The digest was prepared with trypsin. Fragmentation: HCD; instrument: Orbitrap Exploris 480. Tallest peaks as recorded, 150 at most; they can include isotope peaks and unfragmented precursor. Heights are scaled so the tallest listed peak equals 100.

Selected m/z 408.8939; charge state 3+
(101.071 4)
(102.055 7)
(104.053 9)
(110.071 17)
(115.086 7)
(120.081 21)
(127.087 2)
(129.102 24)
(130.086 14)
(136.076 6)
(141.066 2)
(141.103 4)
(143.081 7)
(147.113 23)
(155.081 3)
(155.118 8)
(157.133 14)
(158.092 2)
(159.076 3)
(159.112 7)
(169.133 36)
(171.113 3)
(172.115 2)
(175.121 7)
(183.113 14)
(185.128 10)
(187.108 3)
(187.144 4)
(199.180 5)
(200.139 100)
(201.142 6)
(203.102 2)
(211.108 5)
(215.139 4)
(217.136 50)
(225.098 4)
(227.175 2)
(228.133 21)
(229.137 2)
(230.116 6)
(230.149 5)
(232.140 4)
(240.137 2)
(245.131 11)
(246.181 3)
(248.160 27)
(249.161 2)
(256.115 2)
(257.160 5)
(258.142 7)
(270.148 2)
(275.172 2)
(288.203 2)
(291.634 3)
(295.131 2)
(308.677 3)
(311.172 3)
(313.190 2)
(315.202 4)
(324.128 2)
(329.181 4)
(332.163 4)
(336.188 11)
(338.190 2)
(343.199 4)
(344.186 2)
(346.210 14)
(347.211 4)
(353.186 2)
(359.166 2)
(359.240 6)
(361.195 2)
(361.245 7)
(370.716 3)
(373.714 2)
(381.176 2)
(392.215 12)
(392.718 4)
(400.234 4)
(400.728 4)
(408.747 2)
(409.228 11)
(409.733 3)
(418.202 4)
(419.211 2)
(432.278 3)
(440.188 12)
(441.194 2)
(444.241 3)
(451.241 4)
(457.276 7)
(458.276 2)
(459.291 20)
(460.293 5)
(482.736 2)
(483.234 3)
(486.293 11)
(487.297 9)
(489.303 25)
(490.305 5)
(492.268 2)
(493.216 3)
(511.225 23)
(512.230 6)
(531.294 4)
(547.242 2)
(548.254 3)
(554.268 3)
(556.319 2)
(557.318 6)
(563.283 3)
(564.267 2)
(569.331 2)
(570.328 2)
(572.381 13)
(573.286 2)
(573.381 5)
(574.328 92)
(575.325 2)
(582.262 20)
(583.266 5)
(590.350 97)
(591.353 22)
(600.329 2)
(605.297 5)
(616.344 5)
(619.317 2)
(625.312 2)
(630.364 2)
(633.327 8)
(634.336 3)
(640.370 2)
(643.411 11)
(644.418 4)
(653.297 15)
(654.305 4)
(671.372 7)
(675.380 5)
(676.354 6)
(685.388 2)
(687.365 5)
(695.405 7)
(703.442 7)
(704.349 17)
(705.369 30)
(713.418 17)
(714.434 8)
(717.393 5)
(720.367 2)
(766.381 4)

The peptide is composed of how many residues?
Residues: 13.

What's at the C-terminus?
K, lysine.

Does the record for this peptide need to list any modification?
None to report.

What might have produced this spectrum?
HSSAGAAALLAQK
Probability correct: 99%
Also possible: none close

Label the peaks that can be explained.
101.071 -> imm(Q), 110.071 -> imm(H), 129.102 -> y1-H2O, 130.086 -> y1-NH3, 147.113 -> y1, 225.098 -> b2, 230.149 -> y4++, 256.115 -> b6++, 257.160 -> y2-H2O, 258.142 -> y2-NH3, 275.172 -> y2, 291.634 -> b7++, 329.181 -> y3-NH3, 346.210 -> y3, 347.211 -> y3 13C, 440.188 -> b5, 441.194 -> b5 13C, 457.276 -> y10++, 459.291 -> y4, 460.293 -> y4 13C, 483.234 -> a6, 493.216 -> b6-H2O, 511.225 -> b6, 512.230 -> b6 13C, 554.268 -> a7, 582.262 -> b7, 583.266 -> b7 13C, 643.411 -> y6, 644.418 -> y6 13C, 653.297 -> b8, 654.305 -> b8 13C, 766.381 -> b9
Likely also present: NLTGAITK, charge 2, m/z 409.24; its peaks: 228.133 -> b2, 248.160 -> y2, 361.245 -> y3, 432.278 -> y4, 489.303 -> y5, 590.350 -> y6, 671.372 -> b7